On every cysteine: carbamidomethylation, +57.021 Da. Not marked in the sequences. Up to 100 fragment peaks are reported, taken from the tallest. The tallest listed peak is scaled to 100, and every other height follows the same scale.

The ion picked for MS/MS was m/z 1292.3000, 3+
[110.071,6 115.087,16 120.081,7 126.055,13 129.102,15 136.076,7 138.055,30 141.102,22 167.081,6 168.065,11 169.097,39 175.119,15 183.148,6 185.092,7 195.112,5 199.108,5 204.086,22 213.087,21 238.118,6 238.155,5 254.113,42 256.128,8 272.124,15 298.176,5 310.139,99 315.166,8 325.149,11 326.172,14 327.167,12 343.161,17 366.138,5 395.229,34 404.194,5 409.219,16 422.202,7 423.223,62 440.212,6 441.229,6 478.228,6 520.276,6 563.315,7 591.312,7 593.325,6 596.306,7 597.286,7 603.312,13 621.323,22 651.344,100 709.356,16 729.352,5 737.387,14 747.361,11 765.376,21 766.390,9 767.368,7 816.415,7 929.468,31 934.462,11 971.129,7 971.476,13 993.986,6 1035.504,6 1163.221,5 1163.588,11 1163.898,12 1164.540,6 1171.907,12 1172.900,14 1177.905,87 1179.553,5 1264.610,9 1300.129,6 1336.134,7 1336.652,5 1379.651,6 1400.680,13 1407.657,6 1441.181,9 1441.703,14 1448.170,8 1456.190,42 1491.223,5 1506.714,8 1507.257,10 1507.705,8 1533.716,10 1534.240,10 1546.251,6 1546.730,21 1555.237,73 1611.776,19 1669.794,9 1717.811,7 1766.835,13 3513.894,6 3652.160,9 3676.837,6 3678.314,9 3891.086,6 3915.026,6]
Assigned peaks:
immonium F	120.081
y1	175.119
internal SPA-H2O	238.118
b3-H2O	254.113
internal SPA	256.128
b3	272.124
internal PPD	310.139
a4	315.166
b4-H2O	325.149
y5++	326.172
b4	343.161
y3	409.219
b5-H2O	422.202
internal PPDL	423.223
b5	440.212
internal PETI	441.229
internal PAPPD	478.228
internal PPDLP	520.276
internal PAPPDL	591.312
y10++	596.306
internal PPDLPT	621.323
y5	651.344
y12++	709.356
b8-H2O	747.361
b8	765.376
y14++	816.415
y16++	929.468
y8	934.462
y17++	993.986
y9	1035.504
y22++	1264.610
y23++	1300.129
y12-NH3	1400.680
y26++	1407.657
y27++	1456.190
y28++	1506.714
b31-NH3++	1546.251
y29-NH3++	1546.730
y29++	1555.237
y30++	1611.776
y32++	1717.811
Match: SSPAPPDLPTPGSAAGVQQEEPETIPERTPADLEFSR with an M+1 precursor [0.90]
Formula: C167H261N45O61
Share of listed intensity explained: 54%
Cleavages seen: 20 of 36
Source protein: Zinc finger and SCAN domain-containing protein 18 (ZSCAN18, Q8TBC5)
Protein positions: 13-49
Organism: Homo sapiens
Residues whose order the peaks leave open: S1-P3, P6-D7, G12-A14, G16-E20, P22-E23, T24-I25, P26-E27, P30-D32, L33-E34, F35-S36

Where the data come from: Material from Homo sapiens was analysed. Experimental condition: strain: ZR-75-1; material: cultured breast cancer cells; health: breast carcinoma cell line; method: label-free LC-MS/MS, Q Exactive. enzyme=trypsin. The peptide ions were fragmented by HCD.